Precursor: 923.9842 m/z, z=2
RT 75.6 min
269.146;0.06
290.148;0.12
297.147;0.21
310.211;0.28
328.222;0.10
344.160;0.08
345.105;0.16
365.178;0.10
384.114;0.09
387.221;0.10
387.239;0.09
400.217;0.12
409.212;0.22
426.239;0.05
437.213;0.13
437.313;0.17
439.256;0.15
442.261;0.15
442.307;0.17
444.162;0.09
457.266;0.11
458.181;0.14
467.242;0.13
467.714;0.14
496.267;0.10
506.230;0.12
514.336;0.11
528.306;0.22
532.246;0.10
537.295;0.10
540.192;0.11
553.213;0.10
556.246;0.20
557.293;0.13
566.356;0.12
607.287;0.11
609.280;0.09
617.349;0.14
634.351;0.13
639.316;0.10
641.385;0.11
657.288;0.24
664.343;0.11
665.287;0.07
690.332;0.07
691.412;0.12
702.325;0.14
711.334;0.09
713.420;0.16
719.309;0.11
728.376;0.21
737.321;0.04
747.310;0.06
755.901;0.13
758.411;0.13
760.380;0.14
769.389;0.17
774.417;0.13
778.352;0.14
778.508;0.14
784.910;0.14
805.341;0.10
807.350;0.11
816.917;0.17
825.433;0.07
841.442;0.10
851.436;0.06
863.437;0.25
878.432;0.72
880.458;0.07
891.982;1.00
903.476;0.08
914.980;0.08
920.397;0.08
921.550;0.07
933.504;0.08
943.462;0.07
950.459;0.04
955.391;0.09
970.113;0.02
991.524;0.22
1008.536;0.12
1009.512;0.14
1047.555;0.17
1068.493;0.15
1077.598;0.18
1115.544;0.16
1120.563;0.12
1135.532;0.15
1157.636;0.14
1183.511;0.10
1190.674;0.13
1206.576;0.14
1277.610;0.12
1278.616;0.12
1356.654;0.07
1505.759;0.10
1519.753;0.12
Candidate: ITLLEAADHILTM[+15.9949]FDK
Confidence: 0.99
Alternative assignments: none in contention
Modified residues: oxidation on M13
Calculated monoisotopic mass: 1845.9546 Da
Intensity explained: 28%
Backbone bonds with an ion: 9 of 15
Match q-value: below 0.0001
Labelled peaks: 310.211 b3-H2O | 328.222 b3 | 409.212 y3 | 556.246 y4 | 639.316 y11^2 | 641.385 b6 | 657.288 y5 | 728.376 y13-CH4SO^2 | 760.380 y13^2 | 816.917 y14^2 | 891.982 precursor-CH4SO^2 | 914.980 precursor-H2O^2 | 1077.598 b10 | 1135.532 y9 | 1190.674 b11 | 1206.576 y10 | 1277.610 y11 | 1278.616 y11 iso1 | 1519.753 y13

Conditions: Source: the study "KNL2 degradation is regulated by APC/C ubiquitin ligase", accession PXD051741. Sample organism: Arabidopsis thaliana. Sample conditions: extract: IgG bead affinity purification, in-gel tryptic digest. The proteins were cleaved with trypsin. Data acquired on maXis.